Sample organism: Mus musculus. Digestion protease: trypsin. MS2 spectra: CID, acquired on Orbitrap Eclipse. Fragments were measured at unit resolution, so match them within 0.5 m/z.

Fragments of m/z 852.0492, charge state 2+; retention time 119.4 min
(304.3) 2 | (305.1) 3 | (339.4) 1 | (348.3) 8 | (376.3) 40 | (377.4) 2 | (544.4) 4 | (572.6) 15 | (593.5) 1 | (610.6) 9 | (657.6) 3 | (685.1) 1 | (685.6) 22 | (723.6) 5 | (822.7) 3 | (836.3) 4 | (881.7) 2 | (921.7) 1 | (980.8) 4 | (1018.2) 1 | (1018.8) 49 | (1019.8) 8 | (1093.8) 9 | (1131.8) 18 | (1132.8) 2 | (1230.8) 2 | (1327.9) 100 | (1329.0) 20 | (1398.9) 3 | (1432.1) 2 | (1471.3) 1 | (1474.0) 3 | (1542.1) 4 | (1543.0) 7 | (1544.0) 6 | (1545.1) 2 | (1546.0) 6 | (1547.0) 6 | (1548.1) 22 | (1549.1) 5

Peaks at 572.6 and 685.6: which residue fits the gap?
Gap of 113.0 observed, consistent with residue mass 113.1 for leucine or isoleucine (L/I).

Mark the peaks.
y5: 610.6
y6 +L: 723.6
y7 +V: 822.7
y9 +PV: 1018.8
y10 +L: 1131.8
y12 +PV: 1327.9
b1 +[TMTpro]-A: 376.3
b3 +PV: 572.6
b4 +L: 685.6
b6 +PV: 881.7
b7 +V: 980.8
b8 +L: 1093.8
b11 +PLQ: 1432.1
y5-NH3: 593.5
a1: 348.3
a3: 544.4
a4: 657.6
b1 iso1: 377.4
y9 iso1: 1019.8
y10 iso1: 1132.8
y12 iso1: 1329.0

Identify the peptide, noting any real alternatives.
[TMTpro]-APVLPVVLPLQPR
Chance of being right: 0.99